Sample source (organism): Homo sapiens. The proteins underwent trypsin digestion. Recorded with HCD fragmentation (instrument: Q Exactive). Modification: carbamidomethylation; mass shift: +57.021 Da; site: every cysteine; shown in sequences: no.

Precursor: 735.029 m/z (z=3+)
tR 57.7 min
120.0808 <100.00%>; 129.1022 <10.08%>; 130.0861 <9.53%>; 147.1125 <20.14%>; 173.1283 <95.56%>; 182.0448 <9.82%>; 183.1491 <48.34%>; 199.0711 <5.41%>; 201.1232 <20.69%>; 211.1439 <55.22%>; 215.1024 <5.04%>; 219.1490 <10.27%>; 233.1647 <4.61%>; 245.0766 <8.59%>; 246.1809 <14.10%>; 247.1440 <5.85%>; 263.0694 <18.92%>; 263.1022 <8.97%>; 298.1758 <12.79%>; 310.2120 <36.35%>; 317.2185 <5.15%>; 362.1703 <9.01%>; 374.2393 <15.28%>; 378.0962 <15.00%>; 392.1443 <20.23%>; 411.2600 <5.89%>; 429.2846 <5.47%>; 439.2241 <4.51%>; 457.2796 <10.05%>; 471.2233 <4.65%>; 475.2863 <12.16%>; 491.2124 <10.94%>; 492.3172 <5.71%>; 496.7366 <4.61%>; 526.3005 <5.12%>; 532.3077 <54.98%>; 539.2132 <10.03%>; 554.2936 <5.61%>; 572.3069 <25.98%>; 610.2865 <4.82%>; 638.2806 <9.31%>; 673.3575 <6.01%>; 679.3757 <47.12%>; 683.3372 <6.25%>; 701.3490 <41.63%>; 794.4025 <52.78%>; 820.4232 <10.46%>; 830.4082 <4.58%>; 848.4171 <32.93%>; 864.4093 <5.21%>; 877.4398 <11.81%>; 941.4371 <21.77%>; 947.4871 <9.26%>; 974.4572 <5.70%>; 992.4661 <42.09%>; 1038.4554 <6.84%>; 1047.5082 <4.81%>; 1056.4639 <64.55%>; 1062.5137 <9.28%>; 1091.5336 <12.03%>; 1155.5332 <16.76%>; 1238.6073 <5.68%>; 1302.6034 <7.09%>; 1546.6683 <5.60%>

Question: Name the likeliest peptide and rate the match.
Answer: SLPIVFDEFVDM(ox)DFGTGAVK - firm, 99%

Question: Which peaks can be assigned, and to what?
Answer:
147.1125: y1+ +K
246.1809: y2+ +V
317.2185: y3+ +A
374.2393: y4+ +G
475.2863: y5+ +T
532.3077: y6+ +G
679.3757: y7+ +F
794.4025: y8+ +D
941.4371: y9+ +M(ox)
471.2233: y9++
1056.4639: y10+ +D
1155.5332: y11+ +V
1302.6034: y12+ +F
1546.6683: y14+ +DE
201.1232: b2+ +SL
298.1758: b3+ +P
411.2600: b4+ +I
129.1022: y1-H2O+
130.0861: y1-NH3+
457.2796: y5-H2O+
877.4398: y9-CH4SO+
439.2241: y9-CH4SO++
992.4661: y10-CH4SO+
1038.4554: y10-H2O+
1091.5336: y11-CH4SO+
1238.6073: y12-CH4SO+
492.3172: b5-H2O+
173.1283: a2+
183.1491: int(LP-CO)
211.1439: int(LP)
215.1024: int(VD)
219.1490: int(VF-CO)
245.0766: int(DE)
247.1440: int(VF)
263.0694: int(DM(ox))
263.1022: int(FD)
310.2120: int(PIV)
362.1703: int(VFD)
378.0962: int(DM(ox)D)
392.1443: int(FDE)
491.2124: int(VFDE)
539.2132: int(FDEF)
572.3069: int(PIVFD)
701.3490: int(PIVFDE)
120.0808: immonium F

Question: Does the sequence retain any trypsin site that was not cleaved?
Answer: Missed sites: 0.

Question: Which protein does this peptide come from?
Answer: Valine--tRNA ligase (VARS1, P26640), residues 572 to 591.